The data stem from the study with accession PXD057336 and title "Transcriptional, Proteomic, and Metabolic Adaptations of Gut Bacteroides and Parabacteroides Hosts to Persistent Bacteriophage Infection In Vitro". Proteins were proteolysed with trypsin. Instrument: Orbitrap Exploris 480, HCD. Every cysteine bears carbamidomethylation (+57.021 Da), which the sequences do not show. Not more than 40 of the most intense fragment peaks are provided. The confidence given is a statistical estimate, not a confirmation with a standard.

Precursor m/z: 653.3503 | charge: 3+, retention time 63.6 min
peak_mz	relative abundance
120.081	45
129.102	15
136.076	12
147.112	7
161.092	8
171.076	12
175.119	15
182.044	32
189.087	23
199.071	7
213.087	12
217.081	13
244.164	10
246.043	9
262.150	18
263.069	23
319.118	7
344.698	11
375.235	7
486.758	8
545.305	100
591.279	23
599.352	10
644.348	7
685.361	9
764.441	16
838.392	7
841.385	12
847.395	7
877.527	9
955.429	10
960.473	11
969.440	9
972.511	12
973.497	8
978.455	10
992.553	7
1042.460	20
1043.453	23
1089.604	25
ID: SRAGAELLTSPAELSNVSR (0.60)
Explained peaks: {"175.119": "y(1)", "262.150": "y(2)", "486.758": "y(9)^2", "685.361": "b(7)", "972.511": "y(9)"}
Apparently also in the isolation window: DM(ox)SNGDM(ox)FLSR, 2+, precursor 652.76. Ions: b(2) 263.069, y(3) 375.235, y(7) 841.385, y(8) 955.429, y(9) 1042.460